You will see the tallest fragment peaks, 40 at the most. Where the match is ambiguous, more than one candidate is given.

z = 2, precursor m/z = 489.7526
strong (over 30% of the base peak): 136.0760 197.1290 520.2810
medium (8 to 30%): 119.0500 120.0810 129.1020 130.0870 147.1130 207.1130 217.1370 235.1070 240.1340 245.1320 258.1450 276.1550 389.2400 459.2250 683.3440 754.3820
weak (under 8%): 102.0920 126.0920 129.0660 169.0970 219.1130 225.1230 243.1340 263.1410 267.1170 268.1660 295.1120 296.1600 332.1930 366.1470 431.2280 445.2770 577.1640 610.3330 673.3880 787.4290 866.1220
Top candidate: (-17.03)-QLAYMIEK, probability 99%
Mods: cyclisation to pyroglutamate on the N-terminus
Formula: C45H71N9O13S
Theoretical neutral mass: 977.4892 Da
Precursor error: +1.5 ppm
Intensity explained: 83%
Bond coverage: 6 of 7
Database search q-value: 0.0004
Precursor neutral mass: 977.491 Da
Fragment assignments: 136.0760 [immonium Y], 520.2810 [y4], 197.1290 [a2], 276.1550 [y2], 258.1450 [y2-H2O], 683.3440 [y5], 389.2400 [y3], 147.1130 [y1], 207.1130 [b2-H2O], 754.3820 [y6], 129.1020 [y1-H2O], 217.1370 [int. MI-CO], 130.0870 [y1-NH3], 459.2250 [b4], 235.1070 [int. AY], 245.1320 [int. MI], 431.2280 [a4], 225.1230 [b2], 295.1120 [int. YM], 267.1170 [int. YM-CO], 296.1600 [b3], 366.1470 [int. AYM], 243.1340 [int. IE], 268.1660 [a3]

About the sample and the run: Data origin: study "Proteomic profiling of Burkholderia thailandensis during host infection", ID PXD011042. Species in the dataset: Homo sapiens and Burkholderia thailandensis. The study applies BONCAT labelling (azidonorleucine incorporated through an engineered methionyl-tRNA synthetase, then biotin click chemistry and streptavidin enrichment) to Burkholderia thailandensis. It profiles the bacterial proteome during infection of A549 human lung epithelial cells and compares it with bacterial monoculture in LB. Input lysates and enriched eluates were analysed, with three biological replicates per condition for the quantitative comparison. Protease used: trypsin. Spectra from Q Exactive.